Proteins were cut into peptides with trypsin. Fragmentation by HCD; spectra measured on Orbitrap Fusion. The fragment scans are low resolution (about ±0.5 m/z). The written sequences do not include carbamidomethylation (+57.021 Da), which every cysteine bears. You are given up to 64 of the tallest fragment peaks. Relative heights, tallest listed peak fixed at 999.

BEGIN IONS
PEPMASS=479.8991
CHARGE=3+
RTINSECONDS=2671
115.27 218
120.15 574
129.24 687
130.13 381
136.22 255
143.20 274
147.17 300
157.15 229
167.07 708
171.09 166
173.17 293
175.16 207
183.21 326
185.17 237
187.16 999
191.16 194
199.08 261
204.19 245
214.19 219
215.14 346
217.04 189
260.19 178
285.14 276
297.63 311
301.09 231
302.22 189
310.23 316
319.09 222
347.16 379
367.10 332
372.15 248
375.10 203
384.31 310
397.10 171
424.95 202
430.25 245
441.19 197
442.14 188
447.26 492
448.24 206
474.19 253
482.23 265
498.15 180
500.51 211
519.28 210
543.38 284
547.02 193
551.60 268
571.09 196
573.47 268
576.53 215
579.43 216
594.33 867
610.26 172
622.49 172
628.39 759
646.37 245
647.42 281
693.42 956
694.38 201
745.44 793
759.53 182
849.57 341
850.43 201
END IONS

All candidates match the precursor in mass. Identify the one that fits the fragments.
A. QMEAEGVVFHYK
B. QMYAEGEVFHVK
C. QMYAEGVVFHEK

QMEAEGVVFHYK, labeled A. Count of matched b and y ions: 13 for A, 3 for B and 3 for C.

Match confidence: 0.99
Interpreted peaks:
imm(F): 120.15
y1-H2O: 129.24
imm(Y): 136.22
y1: 147.17
b2: 260.19
y2: 310.23
b3-NH3: 372.15
y6^2+: 397.10
y3-NH3: 430.25
y3: 447.26
y3 isotope: 448.24
precursor-H2O^3+: 474.19
y4: 594.33
b6 or b11^2+: 646.37
y5: 693.42
y5 isotope: 694.38
b7: 745.44
y7: 849.57
y7 isotope: 850.43